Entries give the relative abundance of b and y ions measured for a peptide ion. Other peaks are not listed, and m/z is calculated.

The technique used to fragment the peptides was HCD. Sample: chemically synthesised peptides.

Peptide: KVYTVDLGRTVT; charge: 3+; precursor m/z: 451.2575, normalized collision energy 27
120.07 ... 33 [y1]
228.17 ... 4 [b2]
323.70 ... 8 [y6^2]
353.69 ... 1 [b6^2]
391.23 ... 7 [b3]
476.28 ... 4 [y4]
492.28 ... 35 [b4]
516.80 ... 4 [b9^2]
533.30 ... 100 [y5]
567.32 ... 15 [b10^2]
591.35 ... 16 [b5]
616.85 ... 12 [b11^2]
646.39 ... 36 [y6]
706.38 ... 52 [b6]
761.42 ... 48 [y7]

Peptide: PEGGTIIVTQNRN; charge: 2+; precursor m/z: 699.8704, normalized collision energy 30
133.06 ... 2 [y1]
227.10 ... 60 [b2]
284.12 ... 22 [b3]
289.16 ... 3 [y2]
341.15 ... 20 [b4]
403.20 ... 10 [y3]
442.19 ... 28 [b5]
531.26 ... 17 [y4]
555.28 ... 34 [b6]
632.31 ... 74 [y5]
633.84 ... 7 [b12^2]
651.34 ... 4 [y12^2]
668.36 ... 22 [b7]
731.38 ... 95 [y6]
767.43 ... 8 [b8]
844.46 ... 100 [y7]
868.48 ... 2 [b9]
957.55 ... 40 [y8]
1058.60 ... 17 [y9]
1115.62 ... 10 [y10]
1172.64 ... 70 [y11]
1301.68 ... 19 [y12]

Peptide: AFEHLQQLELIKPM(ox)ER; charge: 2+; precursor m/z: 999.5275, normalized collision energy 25
175.12 ... 10 [y1]
484.25 ... 20 [b8^2]
485.21 ... 20 [b4]
548.25 ... 100 [y4]
598.30 ... 30 [b5]
676.34 ... 70 [y5]
726.36 ... 25 [b6]
789.43 ... 20 [y6]
825.95 ... 50 [y13^2]
854.42 ... 25 [b7]
902.51 ... 20 [y7]
1031.56 ... 25 [y8]
1096.54 ... 35 [b9]
1144.64 ... 30 [y9]
1209.63 ... 35 [b10]
1272.70 ... 15 [y10]
1322.71 ... 85 [b11]
1400.76 ... 35 [y11]
1450.81 ... 45 [b12]
1513.84 ... 20 [y12]

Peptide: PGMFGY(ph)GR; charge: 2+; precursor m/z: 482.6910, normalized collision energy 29
155.08 ... 53 [b2]
175.12 ... 5 [y1]
232.14 ... 2 [y2]
286.12 ... 24 [b3]
340.13 ... 4 [y5^2]
405.65 ... 2 [y6^2]
433.19 ... 3 [b4]
475.17 ... 4 [y3]
532.19 ... 53 [y4]
679.26 ... 81 [y5]
810.30 ... 39 [y6]
867.32 ... 100 [y7]

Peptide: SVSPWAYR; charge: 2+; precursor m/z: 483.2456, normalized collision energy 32
175.12 ... 18 [y1]
187.11 ... 58 [b2]
274.14 ... 13 [b3]
298.15 ... 4 [y4^2]
338.18 ... 8 [y2]
346.68 ... 86 [y5^2]
390.20 ... 19 [y6^2]
409.22 ... 34 [y3]
595.30 ... 54 [y4]
692.35 ... 70 [y5]
779.38 ... 100 [y6]

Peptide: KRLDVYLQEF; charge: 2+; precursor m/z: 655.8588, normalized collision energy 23
166.09 ... 25 [y1]
295.13 ... 14 [y2]
388.23 ... 2 [b6^2]
423.19 ... 16 [y3]
444.77 ... 9 [b7^2]
508.80 ... 40 [b8^2]
513.31 ... 9 [b4]
536.27 ... 5 [y4]
573.32 ... 100 [b9^2]
612.38 ... 15 [b5]
699.33 ... 5 [y5]
775.45 ... 23 [b6]
798.40 ... 2 [y6]
888.53 ... 47 [b7]
1016.59 ... 63 [b8]
1145.63 ... 9 [b9]

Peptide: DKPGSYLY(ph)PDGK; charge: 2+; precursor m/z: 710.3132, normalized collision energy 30
147.11 ... 4 [y1]
204.13 ... 31 [y2]
244.13 ... 15 [b2]
319.16 ... 2 [y3]
398.20 ... 9 [b4]
416.21 ... 35 [y4]
588.75 ... 100 [y10^2]
652.80 ... 13 [y11^2]
659.24 ... 18 [y5]
772.33 ... 15 [y6]
935.39 ... 13 [y7]
1004.41 ... 13 [b8]
1022.42 ... 13 [y8]
1079.44 ... 20 [y9]
1176.50 ... 73 [y10]
1216.49 ... 12 [b10]
1273.51 ... 1 [b11]

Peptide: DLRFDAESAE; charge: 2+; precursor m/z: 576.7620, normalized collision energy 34
148.06 ... 100 [y1]
219.10 ... 39 [y2]
229.12 ... 4 [b2]
306.13 ... 6 [y3]
324.16 ... 1 [b5^2]
359.68 ... 3 [b6^2]
385.22 ... 6 [b3]
424.20 ... 2 [b7^2]
467.72 ... 4 [b8^2]
532.29 ... 5 [b4]
647.31 ... 17 [b5]
718.35 ... 16 [b6]
847.39 ... 28 [b7]
934.43 ... 21 [b8]
1005.46 ... 12 [b9]

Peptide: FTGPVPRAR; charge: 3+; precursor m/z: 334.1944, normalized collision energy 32
175.12 ... 85 [y1]
246.16 ... 11 [y2]
249.12 ... 5 [b2]
250.16 ... 23 [y4^2]
299.69 ... 8 [y5^2]
348.22 ... 33 [y6^2]
376.73 ... 100 [y7^2]
427.25 ... 75 [y8^2]
499.31 ... 48 [y4]
598.38 ... 8 [y5]
695.43 ... 5 [y6]